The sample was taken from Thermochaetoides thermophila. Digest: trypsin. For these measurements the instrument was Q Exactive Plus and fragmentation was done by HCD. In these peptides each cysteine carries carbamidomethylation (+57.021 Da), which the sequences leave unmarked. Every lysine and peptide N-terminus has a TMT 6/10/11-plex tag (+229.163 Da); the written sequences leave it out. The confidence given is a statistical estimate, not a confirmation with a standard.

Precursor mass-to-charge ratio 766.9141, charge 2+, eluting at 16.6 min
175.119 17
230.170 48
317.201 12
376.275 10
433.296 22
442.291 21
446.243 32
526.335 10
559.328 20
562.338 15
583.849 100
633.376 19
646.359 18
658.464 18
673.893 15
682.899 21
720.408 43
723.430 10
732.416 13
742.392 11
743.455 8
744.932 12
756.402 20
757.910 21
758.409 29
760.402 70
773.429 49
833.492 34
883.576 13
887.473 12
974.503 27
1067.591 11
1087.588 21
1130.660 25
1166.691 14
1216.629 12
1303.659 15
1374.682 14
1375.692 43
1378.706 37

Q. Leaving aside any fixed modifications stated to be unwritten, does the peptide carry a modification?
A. None to report.

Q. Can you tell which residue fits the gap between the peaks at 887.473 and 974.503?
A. The observed gap, 87.030, agrees with the residue mass of serine (S), 87.032.

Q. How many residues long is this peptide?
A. It has 12 residues.

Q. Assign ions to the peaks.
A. 175.119 is y1, 773.429 is y7, 887.473 is y8, 974.503 is y9, 1087.588 is y10, 1216.629 is y11, 317.201 is b1, 446.243 is b2, 559.328 is b3, 646.359 is b4, 760.402 is b5, 1067.591 is b8, 756.402 is y7-17, 742.392 is b5-18, 757.910 is precursor-18^2, 758.409 is precursor-17^2, 230.170 is intact tag

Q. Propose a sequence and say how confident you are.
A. {"SEISNPPIYGAR": "99%"}
Probable second peptide in the scan: AKPQPADPTVLSAEGK, charge 3, m/z 766.12; its peaks: 376.275 is y1, 433.296 is y2, 562.338 is y3, 633.376 is y4, 658.464 is b2, 720.408 is y5, 833.492 is y6, 883.576 is b4, 1130.660 is y9, 1166.691 is b7